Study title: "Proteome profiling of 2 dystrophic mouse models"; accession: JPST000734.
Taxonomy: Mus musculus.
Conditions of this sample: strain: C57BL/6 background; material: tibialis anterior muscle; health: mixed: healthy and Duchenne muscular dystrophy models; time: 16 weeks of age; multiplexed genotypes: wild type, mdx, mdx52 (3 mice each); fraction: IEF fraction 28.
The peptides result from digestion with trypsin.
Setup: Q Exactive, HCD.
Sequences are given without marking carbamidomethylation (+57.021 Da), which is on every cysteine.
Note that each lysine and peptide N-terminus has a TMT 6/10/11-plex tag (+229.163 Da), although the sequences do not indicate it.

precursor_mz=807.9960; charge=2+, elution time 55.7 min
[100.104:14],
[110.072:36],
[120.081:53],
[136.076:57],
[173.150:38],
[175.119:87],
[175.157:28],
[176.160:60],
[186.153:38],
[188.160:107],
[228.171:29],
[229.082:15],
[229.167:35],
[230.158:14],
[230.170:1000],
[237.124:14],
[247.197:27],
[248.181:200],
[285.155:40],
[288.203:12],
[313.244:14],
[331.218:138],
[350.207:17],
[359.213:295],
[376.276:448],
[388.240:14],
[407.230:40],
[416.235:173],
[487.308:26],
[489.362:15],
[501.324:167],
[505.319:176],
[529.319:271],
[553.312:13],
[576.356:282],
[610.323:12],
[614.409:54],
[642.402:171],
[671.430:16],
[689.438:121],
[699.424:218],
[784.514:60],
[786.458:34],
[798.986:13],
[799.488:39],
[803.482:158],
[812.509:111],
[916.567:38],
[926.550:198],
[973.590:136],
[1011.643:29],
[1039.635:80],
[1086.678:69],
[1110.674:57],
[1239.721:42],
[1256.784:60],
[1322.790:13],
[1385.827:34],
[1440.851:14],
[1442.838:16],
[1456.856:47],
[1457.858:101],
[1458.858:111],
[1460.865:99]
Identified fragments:
376.276,y1
505.319,y2
576.356,y3
689.438,y4
803.482,y5
916.567,y6
973.590,y7
1086.678,y8
1256.784,y10
359.213,b1
416.235,b2
529.319,b3
642.402,b4
699.424,b5
812.509,b6
926.550,b7
1039.635,b8
1110.674,b9
1239.721,b10
487.308,y2-H2O
671.430,y4-H2O
786.458,y5-NH3
331.218,a1
388.240,a2
501.324,a3
614.409,a4
784.514,a6
1011.643,a8
798.986,p-H2O²⁺
799.488,p-NH3²⁺
285.155,internal GIN
230.170,tag ion
Interpretation: Q(deam)GLLGINIAEK
Chance of being right: 99%
Elemental formula: C67[13C]8H129N15[15N]2O21 | Theoretical neutral mass: 1613.9758 Da | Precursor mass error: +1.0 ppm | Share of listed intensity explained: 77% | Bond coverage: 10 of 10 | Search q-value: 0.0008 | Source protein: Long-chain specific acyl-CoA dehydrogenase, mitochondrial (Acadl, P51174) | Residues: 96-106 | Species: Mus musculus | Observed mass: 1613.977 Da | Order not shown by the fragments: none